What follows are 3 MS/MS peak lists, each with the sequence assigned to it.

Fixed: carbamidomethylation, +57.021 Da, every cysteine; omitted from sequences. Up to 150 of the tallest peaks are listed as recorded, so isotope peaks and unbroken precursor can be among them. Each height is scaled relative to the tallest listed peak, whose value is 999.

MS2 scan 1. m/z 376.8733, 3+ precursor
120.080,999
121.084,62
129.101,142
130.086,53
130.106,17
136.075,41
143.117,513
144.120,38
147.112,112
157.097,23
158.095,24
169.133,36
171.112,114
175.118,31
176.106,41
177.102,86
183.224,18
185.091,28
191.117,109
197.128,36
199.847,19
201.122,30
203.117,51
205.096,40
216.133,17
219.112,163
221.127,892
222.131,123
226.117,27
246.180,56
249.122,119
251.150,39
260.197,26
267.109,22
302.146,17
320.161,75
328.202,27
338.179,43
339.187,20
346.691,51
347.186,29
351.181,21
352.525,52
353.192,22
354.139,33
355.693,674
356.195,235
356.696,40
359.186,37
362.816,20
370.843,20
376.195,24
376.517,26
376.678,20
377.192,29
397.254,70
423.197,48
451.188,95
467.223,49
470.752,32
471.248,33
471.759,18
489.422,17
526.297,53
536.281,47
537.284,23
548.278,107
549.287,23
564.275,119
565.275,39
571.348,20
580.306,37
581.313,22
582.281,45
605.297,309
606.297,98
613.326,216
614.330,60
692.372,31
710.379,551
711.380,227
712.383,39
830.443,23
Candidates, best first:
* TFAVPSEHLK, firm, 99%
Elemental formula: C52H81N13O15
Annotation: 147.112 is y1 | 260.197 is y2 | 397.254 is y3 | 526.297 is y4 | 613.326 is y5 | 710.379 is y6 | 355.693 is y6²⁺ | 249.122 is b2 | 320.161 is b3 | 129.101 is y1-H2O | 130.086 is y1-NH3 | 692.372 is y6-H2O | 346.691 is y6-H2O²⁺ | 302.146 is b3-H2O | 221.127 is a2 | 143.117 is int. AV-CO | 157.097 is int. PS-CO | 169.133 is int. VP-CO | 171.112 is int. AV | 185.091 is int. PS | 191.117 is int. FA-CO | 197.128 is int. VP | 219.112 is int. FA | 251.150 is int. HL | 267.109 is int. EH | 354.139 is int. SEH | 451.188 is int. PSEH | 467.223 is int. SEHL | 564.275 is int. PSEHL | 120.080 is imm(F) | 121.084 is imm(F) isotope | 130.106 is y1-H2O isotope | 144.120 is int. AV-CO isotope | 222.131 is a2 isotope | 356.195 is y6²⁺ isotope | 356.696 is y6²⁺ 2nd isotope | 565.275 is int. PSEHL isotope | 614.330 is y5 isotope | 711.380 is y6 isotope | 712.383 is y6 2nd isotope

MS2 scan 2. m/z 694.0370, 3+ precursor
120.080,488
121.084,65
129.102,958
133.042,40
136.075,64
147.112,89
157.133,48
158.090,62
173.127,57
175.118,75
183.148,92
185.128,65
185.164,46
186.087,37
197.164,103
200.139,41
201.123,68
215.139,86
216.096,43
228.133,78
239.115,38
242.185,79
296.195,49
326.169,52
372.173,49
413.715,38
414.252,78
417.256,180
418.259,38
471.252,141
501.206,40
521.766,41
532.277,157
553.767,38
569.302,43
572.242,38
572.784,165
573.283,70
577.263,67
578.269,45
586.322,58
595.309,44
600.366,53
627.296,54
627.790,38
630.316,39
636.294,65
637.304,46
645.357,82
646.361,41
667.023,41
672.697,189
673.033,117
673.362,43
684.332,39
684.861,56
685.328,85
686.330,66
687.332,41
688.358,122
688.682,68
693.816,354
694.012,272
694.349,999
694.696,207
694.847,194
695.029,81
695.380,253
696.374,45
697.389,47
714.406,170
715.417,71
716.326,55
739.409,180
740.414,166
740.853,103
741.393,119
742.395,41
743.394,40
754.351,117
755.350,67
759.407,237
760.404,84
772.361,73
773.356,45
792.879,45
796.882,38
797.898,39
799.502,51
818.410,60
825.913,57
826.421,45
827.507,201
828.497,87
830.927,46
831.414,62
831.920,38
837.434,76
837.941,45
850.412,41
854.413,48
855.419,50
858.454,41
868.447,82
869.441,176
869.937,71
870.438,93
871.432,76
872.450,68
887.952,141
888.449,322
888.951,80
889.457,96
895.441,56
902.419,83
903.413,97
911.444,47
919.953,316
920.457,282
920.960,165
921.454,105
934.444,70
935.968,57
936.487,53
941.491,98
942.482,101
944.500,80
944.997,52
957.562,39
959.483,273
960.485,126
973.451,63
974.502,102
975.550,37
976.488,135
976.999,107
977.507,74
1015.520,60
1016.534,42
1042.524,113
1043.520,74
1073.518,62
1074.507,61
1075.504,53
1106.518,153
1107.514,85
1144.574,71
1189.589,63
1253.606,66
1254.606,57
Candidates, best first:
* KITSGLNLFM[Oxidation]AENIDNRK, good, 90%
Elemental formula: C89H150N26O29S
Annotation: 147.112 is y1 | 417.256 is y3 | 532.277 is y4 | 645.357 is y5 | 759.407 is y6 | 888.449 is y7 | 959.483 is y8 | 1106.518 is y9 | 553.767 is y9²⁺ | 1253.606 is y10 | 627.296 is y10²⁺ | 740.853 is y12²⁺ | 825.913 is y14²⁺ | 869.441 is y15²⁺ | 919.953 is y16²⁺ | 976.488 is y17²⁺ | 242.185 is b2 | 600.366 is b6 | 714.406 is b7 | 827.507 is b8 | 414.252 is b8²⁺ | 129.102 is y1-H2O | 741.393 is y6-H2O | 941.491 is y8-H2O | 1042.524 is y9-CH4SO | 521.766 is y9-CH4SO²⁺ | 1189.589 is y10-CH4SO | 837.434 is y15-CH4SO²⁺ | 887.952 is y16-CH4SO²⁺ | 911.444 is y16-NH3²⁺ | 944.500 is y17-CH4SO²⁺ | 697.389 is b7-NH3 | 799.502 is a8 | 672.697 is prec-CH4SO³⁺ | 688.358 is prec-NH3³⁺ | 200.139 is int. LN-CO | 215.139 is int. IT | 228.133 is int. LN | 120.080 is imm(F) | 121.084 is imm(F) isotope | 418.259 is y3 isotope | 646.361 is y5 isotope | 673.033 is prec-CH4SO³⁺ isotope | 673.362 is prec-CH4SO³⁺ 2nd isotope | 742.395 is y6-H2O isotope | 743.394 is y6-H2O 2nd isotope | 760.404 is y6 isotope | 826.421 is y14²⁺ isotope | 837.941 is y15-CH4SO²⁺ isotope | 869.937 is y15²⁺ isotope | 870.438 is y15²⁺ 2nd isotope | 889.457 is y7 isotope | 920.457 is y16²⁺ isotope | 920.960 is y16²⁺ 2nd isotope | 921.454 is y16²⁺ 3rd isotope | 944.997 is y17-CH4SO²⁺ isotope | 960.485 is y8 isotope | 1043.520 is y9-CH4SO isotope | 1107.514 is y9 isotope | 1254.606 is y10 isotope

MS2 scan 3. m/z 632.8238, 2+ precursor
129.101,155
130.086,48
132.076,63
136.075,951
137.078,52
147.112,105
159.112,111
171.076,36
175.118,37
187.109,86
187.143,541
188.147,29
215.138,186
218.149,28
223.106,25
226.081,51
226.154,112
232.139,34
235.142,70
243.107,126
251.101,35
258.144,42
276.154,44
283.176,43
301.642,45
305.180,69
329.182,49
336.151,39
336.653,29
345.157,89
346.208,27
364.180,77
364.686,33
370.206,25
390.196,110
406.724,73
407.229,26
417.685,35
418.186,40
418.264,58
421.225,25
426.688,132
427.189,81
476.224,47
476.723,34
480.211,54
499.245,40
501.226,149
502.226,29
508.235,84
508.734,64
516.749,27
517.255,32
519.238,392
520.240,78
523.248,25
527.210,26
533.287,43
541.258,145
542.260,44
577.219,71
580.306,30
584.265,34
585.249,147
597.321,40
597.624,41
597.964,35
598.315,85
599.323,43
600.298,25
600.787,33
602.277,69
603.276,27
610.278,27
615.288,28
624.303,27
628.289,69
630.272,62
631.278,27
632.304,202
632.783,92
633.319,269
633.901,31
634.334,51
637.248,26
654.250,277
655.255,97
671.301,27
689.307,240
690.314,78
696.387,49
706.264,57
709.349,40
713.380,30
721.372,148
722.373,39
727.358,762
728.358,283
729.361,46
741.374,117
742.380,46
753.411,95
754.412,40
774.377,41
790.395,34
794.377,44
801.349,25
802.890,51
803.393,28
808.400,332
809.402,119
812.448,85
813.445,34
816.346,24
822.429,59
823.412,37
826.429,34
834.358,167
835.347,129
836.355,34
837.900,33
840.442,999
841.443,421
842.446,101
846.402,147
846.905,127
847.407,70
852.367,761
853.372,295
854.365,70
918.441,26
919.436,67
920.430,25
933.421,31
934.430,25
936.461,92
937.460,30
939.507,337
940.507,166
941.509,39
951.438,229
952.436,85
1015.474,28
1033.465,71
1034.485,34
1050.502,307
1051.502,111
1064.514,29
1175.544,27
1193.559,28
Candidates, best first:
* TLNQSSTDLSAK, firm, 99%
Elemental formula: C51H89N15O22
Annotation: 147.112 is y1 | 218.149 is y2 | 305.180 is y3 | 418.264 is y4 | 533.287 is y5 | 721.372 is y7 | 808.400 is y8 | 936.461 is y9 | 1050.502 is y10 | 215.138 is b2 | 329.182 is b3 | 129.101 is y1-H2O | 130.086 is y1-NH3 | 790.395 is y8-H2O | 918.441 is y9-H2O | 919.436 is y9-NH3 | 516.749 is y10-H2O²⁺ | 187.143 is a2 | 624.303 is prec-NH3²⁺ | 188.147 is a2 isotope | 517.255 is y10-H2O²⁺ isotope | 722.373 is y7 isotope | 809.402 is y8 isotope | 937.460 is y9 isotope | 1051.502 is y10 isotope

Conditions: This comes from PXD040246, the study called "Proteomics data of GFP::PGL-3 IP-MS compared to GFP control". The sample under study is from Caenorhabditis elegans. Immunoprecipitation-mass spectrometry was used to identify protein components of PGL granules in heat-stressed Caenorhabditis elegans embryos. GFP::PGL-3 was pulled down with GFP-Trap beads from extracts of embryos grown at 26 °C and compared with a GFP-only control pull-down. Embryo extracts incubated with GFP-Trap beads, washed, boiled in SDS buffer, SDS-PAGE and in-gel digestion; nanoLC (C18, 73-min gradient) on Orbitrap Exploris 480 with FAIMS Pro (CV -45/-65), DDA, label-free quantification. Experimental condition: material: embryos; treatment: heat stress (26 °C); extract: GFP-Trap immunoprecipitation. The peptides come from proteins digested with trypsin. Spectra from Orbitrap Exploris 480, fragmentation method HCD.